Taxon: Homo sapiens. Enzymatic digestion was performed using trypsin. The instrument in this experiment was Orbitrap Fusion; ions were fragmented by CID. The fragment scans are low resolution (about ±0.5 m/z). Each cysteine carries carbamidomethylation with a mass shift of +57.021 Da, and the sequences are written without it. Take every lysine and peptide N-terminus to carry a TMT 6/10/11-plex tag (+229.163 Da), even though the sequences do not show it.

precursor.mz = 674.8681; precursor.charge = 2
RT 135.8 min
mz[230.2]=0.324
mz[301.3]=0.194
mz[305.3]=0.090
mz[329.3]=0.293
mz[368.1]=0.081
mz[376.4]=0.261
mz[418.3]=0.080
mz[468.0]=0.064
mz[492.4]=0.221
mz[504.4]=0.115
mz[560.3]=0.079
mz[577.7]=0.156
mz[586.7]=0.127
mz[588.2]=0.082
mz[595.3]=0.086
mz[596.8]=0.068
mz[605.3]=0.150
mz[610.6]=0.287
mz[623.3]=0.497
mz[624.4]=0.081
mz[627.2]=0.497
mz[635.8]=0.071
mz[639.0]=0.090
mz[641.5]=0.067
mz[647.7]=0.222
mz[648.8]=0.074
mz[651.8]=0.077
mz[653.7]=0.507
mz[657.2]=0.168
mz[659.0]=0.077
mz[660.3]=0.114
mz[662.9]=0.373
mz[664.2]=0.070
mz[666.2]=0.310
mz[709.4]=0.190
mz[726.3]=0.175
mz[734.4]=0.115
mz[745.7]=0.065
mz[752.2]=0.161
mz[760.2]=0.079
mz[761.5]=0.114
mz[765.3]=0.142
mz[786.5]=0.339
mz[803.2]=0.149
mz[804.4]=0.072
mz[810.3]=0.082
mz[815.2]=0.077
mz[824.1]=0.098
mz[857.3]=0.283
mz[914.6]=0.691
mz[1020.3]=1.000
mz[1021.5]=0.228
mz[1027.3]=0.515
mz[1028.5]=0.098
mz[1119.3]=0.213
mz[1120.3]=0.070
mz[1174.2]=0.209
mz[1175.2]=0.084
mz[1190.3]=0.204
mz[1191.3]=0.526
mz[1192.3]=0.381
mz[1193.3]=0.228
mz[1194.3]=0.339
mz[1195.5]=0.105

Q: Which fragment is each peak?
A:
301.3  a1
305.3  y2-NH3
329.3  b1
418.3  y3-NH3
492.4  b2
595.3  a3
605.3  b3-H2O
623.3  b3
624.4  b3 isotope
666.2  precursor-H2O++
709.4  y5-NH3
726.3  y5
786.5  b4
857.3  y6
914.6  b5
1020.3  y7

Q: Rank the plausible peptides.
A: VYMYQLFR 99%

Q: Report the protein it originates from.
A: Glycogen synthase kinase-3 alpha (GSK3A, P49840), residues 223 to 230.

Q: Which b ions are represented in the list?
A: b1, b2, b3, b4 and b5.

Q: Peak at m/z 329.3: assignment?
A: m/z 329.3 corresponds to b1, i.e. the first residue (V), charge 1+.